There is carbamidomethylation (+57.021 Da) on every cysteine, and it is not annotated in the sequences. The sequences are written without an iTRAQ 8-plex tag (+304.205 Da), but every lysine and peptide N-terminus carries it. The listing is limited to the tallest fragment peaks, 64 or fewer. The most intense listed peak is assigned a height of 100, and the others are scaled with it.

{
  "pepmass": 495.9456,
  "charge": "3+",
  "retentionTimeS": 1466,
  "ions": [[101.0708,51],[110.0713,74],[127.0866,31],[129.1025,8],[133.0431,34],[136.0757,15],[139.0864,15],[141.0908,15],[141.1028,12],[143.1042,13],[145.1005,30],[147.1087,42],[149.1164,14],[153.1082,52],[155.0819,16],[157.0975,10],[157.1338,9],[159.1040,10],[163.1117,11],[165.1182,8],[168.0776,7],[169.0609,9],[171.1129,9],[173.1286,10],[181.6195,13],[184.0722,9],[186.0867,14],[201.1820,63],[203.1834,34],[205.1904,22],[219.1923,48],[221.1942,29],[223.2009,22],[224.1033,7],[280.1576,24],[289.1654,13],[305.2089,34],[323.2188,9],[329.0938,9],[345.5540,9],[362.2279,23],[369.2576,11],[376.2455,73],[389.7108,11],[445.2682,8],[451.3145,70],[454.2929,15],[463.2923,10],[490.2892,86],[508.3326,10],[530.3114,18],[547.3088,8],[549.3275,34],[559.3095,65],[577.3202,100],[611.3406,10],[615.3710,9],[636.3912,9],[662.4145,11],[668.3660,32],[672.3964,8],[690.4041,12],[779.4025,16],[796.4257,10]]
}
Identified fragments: [(577.3202, "b3+"), (490.2892, "b2+"), (376.2455, "b1+"), (451.3145, "y1+"), (559.3095, "b3-H2O+"), (101.0708, "imm(Q)"), (549.3275, "a3+"), (305.2089, "cleaved tag"), (133.0431, "imm(C(cam))"), (668.3660, "y3+"), (779.4025, "y4-NH3+"), (690.4041, "b4+"), (611.3406, "y2+"), (796.4257, "y4+"), (672.3964, "b4-H2O+")]
Peptide: ANSIQGCK
Conf.: firm
PTMs: only the fixed ones
Molecular formula: C48[13C]14H108N18[15N]2O19S
Calculated mass: 1484.8231 Da
Error: -5.4 ppm
Order not fixed by the main ion series: none

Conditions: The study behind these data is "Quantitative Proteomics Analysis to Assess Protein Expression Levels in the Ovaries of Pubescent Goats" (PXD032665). The sample is from Capra hircus. Recorded for this sample: strain: Anhui white goat; material: ovary; itraq mix: prepubertal and pubertal ovaries. Enzyme: trypsin. Note that the instrument was Q Exactive HF.